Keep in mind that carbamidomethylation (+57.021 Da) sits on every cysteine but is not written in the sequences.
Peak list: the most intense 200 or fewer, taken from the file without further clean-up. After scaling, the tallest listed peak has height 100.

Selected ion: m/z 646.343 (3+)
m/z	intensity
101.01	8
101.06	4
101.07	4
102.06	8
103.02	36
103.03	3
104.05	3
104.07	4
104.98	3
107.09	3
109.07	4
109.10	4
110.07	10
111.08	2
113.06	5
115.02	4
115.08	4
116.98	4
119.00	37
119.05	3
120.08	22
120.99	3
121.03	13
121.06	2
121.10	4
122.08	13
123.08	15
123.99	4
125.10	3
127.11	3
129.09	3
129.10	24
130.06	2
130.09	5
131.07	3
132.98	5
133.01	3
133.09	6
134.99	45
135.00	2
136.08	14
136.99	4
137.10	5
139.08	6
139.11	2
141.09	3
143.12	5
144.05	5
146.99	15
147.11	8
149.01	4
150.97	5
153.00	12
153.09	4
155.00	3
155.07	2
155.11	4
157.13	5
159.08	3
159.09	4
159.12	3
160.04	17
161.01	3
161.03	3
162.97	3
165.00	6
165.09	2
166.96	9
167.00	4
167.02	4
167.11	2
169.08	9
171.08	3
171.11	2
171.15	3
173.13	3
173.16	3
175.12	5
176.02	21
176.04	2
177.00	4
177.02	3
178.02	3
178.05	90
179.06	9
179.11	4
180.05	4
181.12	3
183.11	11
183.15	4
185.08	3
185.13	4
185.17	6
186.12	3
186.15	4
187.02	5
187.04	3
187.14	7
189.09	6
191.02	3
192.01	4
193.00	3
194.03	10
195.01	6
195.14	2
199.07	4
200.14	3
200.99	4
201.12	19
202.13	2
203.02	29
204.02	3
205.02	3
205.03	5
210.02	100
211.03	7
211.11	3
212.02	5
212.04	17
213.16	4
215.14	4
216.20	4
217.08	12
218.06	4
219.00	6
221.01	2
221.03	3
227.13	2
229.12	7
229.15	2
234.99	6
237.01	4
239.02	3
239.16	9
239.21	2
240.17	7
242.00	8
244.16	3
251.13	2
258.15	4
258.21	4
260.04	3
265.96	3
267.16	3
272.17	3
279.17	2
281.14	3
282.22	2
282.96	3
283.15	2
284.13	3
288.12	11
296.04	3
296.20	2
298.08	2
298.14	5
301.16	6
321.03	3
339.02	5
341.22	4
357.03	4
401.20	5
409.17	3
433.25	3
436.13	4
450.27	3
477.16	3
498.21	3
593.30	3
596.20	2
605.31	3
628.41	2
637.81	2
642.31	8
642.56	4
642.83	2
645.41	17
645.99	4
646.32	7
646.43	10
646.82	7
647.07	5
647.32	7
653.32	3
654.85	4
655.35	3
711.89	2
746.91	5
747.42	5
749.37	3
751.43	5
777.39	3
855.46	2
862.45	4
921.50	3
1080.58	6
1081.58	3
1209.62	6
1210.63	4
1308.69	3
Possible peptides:
- EVSEALVEDTLTDFLKK | very likely
Elemental formula: C86H141N19O31
Theoretical neutral mass: 1936.0041 Da
Intensity explained: 12%
Source protein: Dynein axonemal heavy chain 3 (Dnah3, Q8BW94)
Taxon: Mus musculus
Observed mass: 1936.007 Da
Stretches of unproven order: E1-V2, S3-E4, A5-L6, D9-L11, T12-K16
Interpreted peaks:
102.06 a1
120.08 Imm-F
129.10 y1-H2O
130.09 y1-NH3
147.11 y1
201.12 a2
202.13 a2 M+1
211.11 b2-H2O
229.12 b2
298.14 b3-H2O
498.21 b5-H2O
605.31 y10²⁺
654.85 y11²⁺
655.35 y11²⁺ M+1
746.91 y13²⁺
747.42 y13²⁺ M+1
751.43 y6
1080.58 y9
1081.58 y9 M+1
1209.62 y10
1210.63 y10 M+1
1308.69 y11

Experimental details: The sample material stems from Mus musculus. Experimental condition: strain: C57BL/6; material: testis lysate; treatment: anti-TSSK2 immunoprecipitation; extract: co-immunoprecipitation on Protein G beads. Proteins were digested with trypsin. Setup: Q Exactive HF, HCD.